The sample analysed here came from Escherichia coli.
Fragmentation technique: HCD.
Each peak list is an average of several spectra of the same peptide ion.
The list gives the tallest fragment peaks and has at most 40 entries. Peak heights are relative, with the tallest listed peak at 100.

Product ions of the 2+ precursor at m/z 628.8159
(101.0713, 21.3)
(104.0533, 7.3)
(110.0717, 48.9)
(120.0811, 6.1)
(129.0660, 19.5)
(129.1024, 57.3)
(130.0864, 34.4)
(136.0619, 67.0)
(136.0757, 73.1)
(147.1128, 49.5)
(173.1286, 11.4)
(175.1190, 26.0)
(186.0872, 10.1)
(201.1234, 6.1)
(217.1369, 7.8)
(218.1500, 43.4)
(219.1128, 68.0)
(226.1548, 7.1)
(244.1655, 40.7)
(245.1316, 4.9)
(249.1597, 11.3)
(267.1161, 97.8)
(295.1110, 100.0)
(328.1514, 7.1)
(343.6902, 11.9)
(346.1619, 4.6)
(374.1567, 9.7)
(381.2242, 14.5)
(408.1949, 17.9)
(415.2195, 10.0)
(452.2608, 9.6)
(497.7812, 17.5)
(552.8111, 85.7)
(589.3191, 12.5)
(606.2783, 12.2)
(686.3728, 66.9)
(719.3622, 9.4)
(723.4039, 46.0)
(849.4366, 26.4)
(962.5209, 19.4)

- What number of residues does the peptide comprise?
  Residues: 10.

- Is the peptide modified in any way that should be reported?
  No modification to report.

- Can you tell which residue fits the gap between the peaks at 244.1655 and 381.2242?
  The residue mass of histidine (H) is 137.0589, which matches the gap of 137.0587.

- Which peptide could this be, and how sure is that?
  {"YMIYPHAHPK": "secure"}

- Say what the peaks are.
  147.1128 -> y1 +K | 244.1655 -> y2 +P | 381.2242 -> y3 +H | 452.2608 -> y4 +A | 589.3191 -> y5 +H | 686.3728 -> y6 +P | 343.6902 -> y6²⁺ | 849.4366 -> y7 +Y | 962.5209 -> y8 +I | 295.1110 -> b2 +YM | 408.1949 -> b3 +I | 129.1024 -> y1-H2O | 130.0864 -> y1-NH3 | 226.1548 -> y2-H2O | 267.1161 -> a2 | 217.1369 -> internal-MI-CO | 245.1316 -> internal-MI | 346.1619 -> internal-HAH | 104.0533 -> imm(M) | 110.0717 -> imm(H) | 136.0757 -> imm(Y)

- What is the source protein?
  Probable zinc protease PqqL (pqqL, P31828), residues 46 to 55.

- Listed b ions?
  b2 and b3.